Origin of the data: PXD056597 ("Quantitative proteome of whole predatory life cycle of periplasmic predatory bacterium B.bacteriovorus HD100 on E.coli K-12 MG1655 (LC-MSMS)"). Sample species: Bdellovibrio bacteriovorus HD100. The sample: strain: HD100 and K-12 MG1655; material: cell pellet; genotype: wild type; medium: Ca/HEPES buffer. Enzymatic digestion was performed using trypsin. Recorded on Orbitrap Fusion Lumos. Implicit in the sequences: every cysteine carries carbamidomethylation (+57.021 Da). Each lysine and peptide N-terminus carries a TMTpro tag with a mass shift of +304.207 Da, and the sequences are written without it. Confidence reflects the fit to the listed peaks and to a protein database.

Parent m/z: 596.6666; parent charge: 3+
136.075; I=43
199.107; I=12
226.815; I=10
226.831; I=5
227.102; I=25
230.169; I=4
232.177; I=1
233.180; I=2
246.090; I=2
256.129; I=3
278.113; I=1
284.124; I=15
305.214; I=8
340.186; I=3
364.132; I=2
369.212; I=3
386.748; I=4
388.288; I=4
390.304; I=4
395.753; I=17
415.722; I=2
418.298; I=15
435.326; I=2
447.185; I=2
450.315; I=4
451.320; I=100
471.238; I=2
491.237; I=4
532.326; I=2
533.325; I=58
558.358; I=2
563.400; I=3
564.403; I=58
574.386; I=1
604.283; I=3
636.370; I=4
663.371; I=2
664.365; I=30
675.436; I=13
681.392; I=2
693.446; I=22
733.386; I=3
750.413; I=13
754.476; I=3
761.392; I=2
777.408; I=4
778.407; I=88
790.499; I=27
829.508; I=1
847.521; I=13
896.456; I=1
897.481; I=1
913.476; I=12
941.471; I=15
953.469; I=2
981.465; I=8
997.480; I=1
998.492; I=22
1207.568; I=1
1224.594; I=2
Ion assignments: 451.320 = y1; 778.407 = b4; 533.325 = b2; 564.403 = y2; 136.075 = immonium Y; 664.365 = b3; 790.499 = y4; 227.102 = internal PE; 998.492 = b6; 693.446 = y3; 395.753 = y4++; 284.124 = internal GPE; 941.471 = b5; 418.298 = b1; 750.413 = a4; 847.521 = y5; 675.436 = y3-H2O; 199.107 = internal PE-CO; 913.476 = a5; 981.465 = b6-NH3; 305.214 = whole tag; 390.304 = a1; 386.748 = y4-H2O++; 636.370 = a3; 340.186 = internal PEI; 1224.594 = b8; 447.185 = internal YGPE; 246.090 = internal MN; 1207.568 = b8-NH3; 278.113 = internal NY; 829.508 = y5-H2O
Proposed peptide: LDMNYGPEIK
Confidence in the match: 99%
Formula: C68[13C]14H132N14[15N]4O23S
Mass error: -0.3 ppm
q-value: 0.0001
From protein: DUF1266 domain-containing protein (Bd3309, Q6MI61)
Residues: 64-73
Neutral mass: 1786.978 Da
Residues the ladder does not order: none